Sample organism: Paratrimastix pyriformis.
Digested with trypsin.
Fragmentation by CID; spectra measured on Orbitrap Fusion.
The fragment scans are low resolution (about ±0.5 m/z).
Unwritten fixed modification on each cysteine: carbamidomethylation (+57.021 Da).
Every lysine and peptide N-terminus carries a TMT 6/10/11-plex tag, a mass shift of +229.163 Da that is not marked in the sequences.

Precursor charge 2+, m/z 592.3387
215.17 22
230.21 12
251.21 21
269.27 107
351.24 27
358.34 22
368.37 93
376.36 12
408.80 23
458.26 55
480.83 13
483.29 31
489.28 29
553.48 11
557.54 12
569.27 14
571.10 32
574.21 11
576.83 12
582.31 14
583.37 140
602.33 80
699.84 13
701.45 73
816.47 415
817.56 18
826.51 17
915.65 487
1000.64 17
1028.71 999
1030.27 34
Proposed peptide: QMIVDVIH (99%)
Mods: only the fixed ones; Molecular formula: C50[13C]4H91N12[15N]O14S; Precursor mass error: -0.4 ppm; Matched intensity: 89%; Backbone bonds with an ion: 7 of 7; From protein: 40S ribosomal protein S24 (PAPYR_10156, A0ABQ8UAR0); Protein positions: 45-52; Peptide ends: one end was not made by the enzyme
Peak labels: 269.27 [y2] | 368.37 [y3] | 483.29 [y4] | 358.34 [b1] | 489.28 [b2] | 602.33 [b3] | 701.45 [b4] | 816.47 [b5] | 915.65 [b6] | 1028.71 [b7] | 251.21 [y2-H2O] | 351.24 [y3-NH3] | 583.37 [parent-H2O++] | 817.56 [b5 M+1]